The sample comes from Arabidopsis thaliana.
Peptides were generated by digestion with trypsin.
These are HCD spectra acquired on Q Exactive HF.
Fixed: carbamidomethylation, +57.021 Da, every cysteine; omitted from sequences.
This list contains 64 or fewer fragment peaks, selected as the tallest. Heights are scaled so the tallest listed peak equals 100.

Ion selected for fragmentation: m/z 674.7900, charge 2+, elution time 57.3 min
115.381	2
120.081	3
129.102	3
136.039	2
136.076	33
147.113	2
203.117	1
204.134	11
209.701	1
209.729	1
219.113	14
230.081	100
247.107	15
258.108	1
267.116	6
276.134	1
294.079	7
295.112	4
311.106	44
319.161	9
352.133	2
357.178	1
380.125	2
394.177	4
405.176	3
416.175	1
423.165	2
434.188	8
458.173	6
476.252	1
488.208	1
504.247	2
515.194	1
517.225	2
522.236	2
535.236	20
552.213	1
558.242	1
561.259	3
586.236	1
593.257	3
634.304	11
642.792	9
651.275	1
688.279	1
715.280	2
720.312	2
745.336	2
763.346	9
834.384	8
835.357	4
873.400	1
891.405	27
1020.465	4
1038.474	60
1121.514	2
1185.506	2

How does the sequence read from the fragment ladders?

In neutral form, the 2+ precursor at m/z 674.7900 has a mass of 1347.565 Da.

y ions in order from the C-terminus, measured from water plus a proton (19.018):
y1 147.113: +128.095 = K
y2 204.134: +57.021 = G
y3 319.161: +115.027 = D
y4 434.188: +115.027 = D
y5 535.236: +101.048 = T
y6 634.304: +99.068 = V
y7 763.346: +129.042 = E
y8 834.384: +71.038 = A
y9 891.405: +57.021 = G
y10 1038.474: +147.069 = F
y11 1185.506: +147.032 = M(+15.99)
Whole peptide (MH+) minus the last y ion: 163.07 = Y

Starting from a proton (1.007), the b series reads from the N-terminus:
b2 311.106: +310.099 = a gap that may be M(+15.99) + Y (this step gives no order)
b3 458.173: +147.067 = F
b4 515.194: +57.021 = G
b5 586.236: +71.042 = A
b6 715.280: +129.044 = E

matched_peptide = YM[Oxidation]FGAEVTDDGK; calculated_mass = 1347.565 Da.

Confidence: very strong
Fragment matches:
| m/z | ion |
|---|---|
| 120.081 | immonium F |
| 129.102 | y(1)-H2O |
| 136.076 | immonium Y |
| 147.113 | y(1) |
| 204.134 | y(2) |
| 247.107 | b(2)-CH4SO |
| 258.108 | int GAE |
| 267.116 | int M[Oxidation]F-CO |
| 276.134 | int FGA |
| 295.112 | int M[Oxidation]F |
| 311.106 | b(2) |
| 319.161 | y(3) |
| 352.133 | int M[Oxidation]FG |
| 357.178 | int GAEV |
| 394.177 | b(3)-CH4SO |
| 405.176 | int FGAE |
| 416.175 | y(4)-H2O |
| 434.188 | y(4) |
| 458.173 | b(3) |
| 515.194 | b(4) |
| 517.225 | y(5)-H2O |
| 522.236 | b(5)-CH4SO |
| 535.236 | y(5) |
| 558.242 | a(5) |
| 561.259 | y(11)-CH4SO++ |
| 586.236 | b(5) |
| 593.257 | y(11)++ |
| 634.304 | y(6) |
| 642.792 | parent-CH4SO++ |
| 651.275 | b(6)-CH4SO |
| 715.280 | b(6) |
| 745.336 | y(7)-H2O |
| 763.346 | y(7) |
| 834.384 | y(8) |
| 873.400 | y(9)-H2O |
| 891.405 | y(9) |
| 1020.465 | y(10)-H2O |
| 1038.474 | y(10) |
| 1121.514 | y(11)-CH4SO |
| 1185.506 | y(11) |